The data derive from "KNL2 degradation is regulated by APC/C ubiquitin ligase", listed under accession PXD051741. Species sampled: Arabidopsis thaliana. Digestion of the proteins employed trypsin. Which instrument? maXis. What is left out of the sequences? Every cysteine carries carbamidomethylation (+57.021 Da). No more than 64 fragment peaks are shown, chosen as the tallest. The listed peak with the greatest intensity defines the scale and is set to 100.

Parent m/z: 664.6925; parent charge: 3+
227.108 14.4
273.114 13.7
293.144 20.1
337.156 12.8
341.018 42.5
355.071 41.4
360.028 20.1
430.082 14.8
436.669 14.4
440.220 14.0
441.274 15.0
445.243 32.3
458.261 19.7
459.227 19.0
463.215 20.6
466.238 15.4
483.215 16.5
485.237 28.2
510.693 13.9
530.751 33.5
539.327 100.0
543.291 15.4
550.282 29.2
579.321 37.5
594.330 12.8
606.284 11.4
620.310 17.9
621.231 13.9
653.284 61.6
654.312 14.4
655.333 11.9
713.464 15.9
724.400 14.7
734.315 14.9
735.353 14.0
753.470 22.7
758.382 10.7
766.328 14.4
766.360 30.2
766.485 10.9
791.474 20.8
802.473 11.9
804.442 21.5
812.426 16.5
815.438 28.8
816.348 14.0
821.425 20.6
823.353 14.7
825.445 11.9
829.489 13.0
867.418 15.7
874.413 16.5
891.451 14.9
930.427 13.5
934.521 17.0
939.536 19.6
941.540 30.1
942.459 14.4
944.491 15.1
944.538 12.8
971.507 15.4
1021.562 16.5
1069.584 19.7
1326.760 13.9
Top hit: AEDILSTLQSLELIQYR
Reliability: good, 90%
Mods: none; Monoisotopic mass: 1991.0575 Da; Share of listed intensity explained: 7%; Observed mass: 1991.056 Da
Peak assignments:
227.108 14.4 [unassigned]
273.114 13.7 [unassigned]
293.144 20.1 [unassigned]
337.156 12.8 [unassigned]
341.018 42.5 [unassigned]
355.071 41.4 [unassigned]
360.028 20.1 [unassigned]
430.082 14.8 [unassigned]
436.669 14.4 [unassigned]
440.220 14.0 [unassigned]
441.274 15.0 [unassigned]
445.243 32.3 [unassigned]
458.261 19.7 [unassigned]
459.227 19.0 [unassigned]
463.215 20.6 [unassigned]
466.238 15.4 [y3]
483.215 16.5 [unassigned]
485.237 28.2 [unassigned]
510.693 13.9 [unassigned]
530.751 33.5 [unassigned]
539.327 100.0 [unassigned]
543.291 15.4 [unassigned]
550.282 29.2 [unassigned]
579.321 37.5 [y4]
594.330 12.8 [unassigned]
606.284 11.4 [unassigned]
620.310 17.9 [unassigned]
621.231 13.9 [unassigned]
653.284 61.6 [unassigned]
654.312 14.4 [unassigned]
655.333 11.9 [unassigned]
713.464 15.9 [unassigned]
724.400 14.7 [unassigned]
734.315 14.9 [unassigned]
735.353 14.0 [unassigned]
753.470 22.7 [unassigned]
758.382 10.7 [unassigned]
766.328 14.4 [unassigned]
766.360 30.2 [unassigned]
766.485 10.9 [unassigned]
791.474 20.8 [unassigned]
802.473 11.9 [unassigned]
804.442 21.5 [unassigned]
812.426 16.5 [unassigned]
815.438 28.8 [unassigned]
816.348 14.0 [unassigned]
821.425 20.6 [unassigned]
823.353 14.7 [unassigned]
825.445 11.9 [unassigned]
829.489 13.0 [unassigned]
867.418 15.7 [unassigned]
874.413 16.5 [unassigned]
891.451 14.9 [unassigned]
930.427 13.5 [unassigned]
934.521 17.0 [unassigned]
939.536 19.6 [unassigned]
941.540 30.1 [unassigned]
942.459 14.4 [unassigned]
944.491 15.1 [unassigned]
944.538 12.8 [unassigned]
971.507 15.4 [b9]
1021.562 16.5 [y8]
1069.584 19.7 [unassigned]
1326.760 13.9 [unassigned]